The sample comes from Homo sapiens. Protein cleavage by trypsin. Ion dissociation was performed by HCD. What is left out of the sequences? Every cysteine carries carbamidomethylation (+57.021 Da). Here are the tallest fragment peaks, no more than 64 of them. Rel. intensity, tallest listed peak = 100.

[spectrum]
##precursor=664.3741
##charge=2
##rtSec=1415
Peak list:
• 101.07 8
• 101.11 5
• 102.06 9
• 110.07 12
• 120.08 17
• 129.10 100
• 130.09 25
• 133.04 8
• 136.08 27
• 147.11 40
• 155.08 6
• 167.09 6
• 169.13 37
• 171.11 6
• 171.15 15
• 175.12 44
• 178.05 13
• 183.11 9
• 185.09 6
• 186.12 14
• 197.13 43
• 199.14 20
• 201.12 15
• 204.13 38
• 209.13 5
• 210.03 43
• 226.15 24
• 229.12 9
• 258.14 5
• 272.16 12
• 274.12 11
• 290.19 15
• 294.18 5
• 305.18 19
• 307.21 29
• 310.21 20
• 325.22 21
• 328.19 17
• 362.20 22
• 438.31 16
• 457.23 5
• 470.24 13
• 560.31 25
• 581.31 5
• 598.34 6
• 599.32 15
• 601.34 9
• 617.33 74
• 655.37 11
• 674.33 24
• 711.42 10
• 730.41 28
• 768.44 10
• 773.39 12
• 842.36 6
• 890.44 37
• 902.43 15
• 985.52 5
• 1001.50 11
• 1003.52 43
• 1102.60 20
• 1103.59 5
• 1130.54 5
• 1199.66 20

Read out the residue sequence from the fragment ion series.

The precursor ion (m/z 664.3741, charge 2+) has a neutral mass of 1326.734 Da.

Beginning at water plus a proton (19.018), read the y ions from the C-terminus:
y1 147.11: +128.09 = K
y2 204.13: +57.02 = G
y3 305.18: +101.05 = T
y4 362.20: +57.02 = G
y6 560.31: +198.11 = tentatively P + T, order unknown
y7 617.33: +57.02 = G
y8 730.41: +113.08 = L/I
y9 890.44: +160.03 = C(+57.02)
y10 1003.52: +113.08 = L/I
From the last y ion up to MH+: 324.22 = an unresolved gap

The b ions, taken from the N-terminus, build up from a proton (1.007):
b2 226.15: +225.14 = tentatively K + P, order unknown
b3 325.22: +99.07 = V
b4 438.31: +113.09 = L/I
b5 598.34: +160.03 = C(+57.02)
b6 711.42: +113.08 = L/I
b7 768.44: +57.02 = G

From these steps alone: [gap 225.14]VLCLG[gap 198.11]GTGK. L is written for L/I.

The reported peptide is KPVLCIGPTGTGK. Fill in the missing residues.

Gap 225.14 -> KP (225.148)
Gap 198.11 -> PT (198.100)
The whole peptide comes to 1326.733 Da, against 1326.734 measured.

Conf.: firm, 99%
Peak identities: 147.11 is y1, 204.13 is y2, 305.18 is y3, 362.20 is y4, 560.31 is y6, 617.33 is y7, 730.41 is y8, 890.44 is y9, 1003.52 is y10, 226.15 is b2, 325.22 is b3, 438.31 is b4, 598.34 is b5, 711.42 is b6, 768.44 is b7, 129.10 is y1-H2O, 130.09 is y1-NH3, 186.12 is y2-H2O, 599.32 is y7-H2O, 985.52 is y10-H2O, 209.13 is b2-NH3, 307.21 is b3-H2O, 581.31 is b5-NH3, 101.11 is a1, 655.37 is prec-H2O++, 155.08 is internal GP, 169.13 is internal PV-CO, 171.11 is internal IG, 197.13 is internal PV, 274.12 is internal LC, 310.21 is internal PVL, 470.24 is internal PVLC, 133.04 is imm C(cam)